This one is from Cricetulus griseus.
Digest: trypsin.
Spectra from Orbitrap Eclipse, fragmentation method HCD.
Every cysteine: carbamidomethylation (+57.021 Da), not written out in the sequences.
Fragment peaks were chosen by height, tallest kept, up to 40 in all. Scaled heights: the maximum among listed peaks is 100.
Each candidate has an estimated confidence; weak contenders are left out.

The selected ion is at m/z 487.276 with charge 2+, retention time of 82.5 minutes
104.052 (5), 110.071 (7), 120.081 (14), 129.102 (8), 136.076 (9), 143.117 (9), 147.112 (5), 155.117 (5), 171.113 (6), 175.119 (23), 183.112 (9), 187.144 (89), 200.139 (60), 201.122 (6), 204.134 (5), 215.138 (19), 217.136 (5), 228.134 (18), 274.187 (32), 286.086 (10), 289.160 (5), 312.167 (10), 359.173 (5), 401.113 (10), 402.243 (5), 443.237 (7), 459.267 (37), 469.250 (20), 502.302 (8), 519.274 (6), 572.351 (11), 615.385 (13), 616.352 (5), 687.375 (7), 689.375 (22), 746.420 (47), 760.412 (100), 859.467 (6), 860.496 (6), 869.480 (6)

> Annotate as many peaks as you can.
200.139 is a2; 746.420 is y6; 274.187 is y2; 175.119 is y1; 228.134 is b2; 615.385 is y5; 502.302 is y4; 104.052 is Imm-M; 359.173 is b3

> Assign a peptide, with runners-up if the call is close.
  NIMLIDVR (secure, 99%)

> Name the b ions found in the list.
b2 and b3.

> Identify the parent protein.
Sulfurtransferase (Tstd3, A0A8C2MQ96), residues 56 to 63.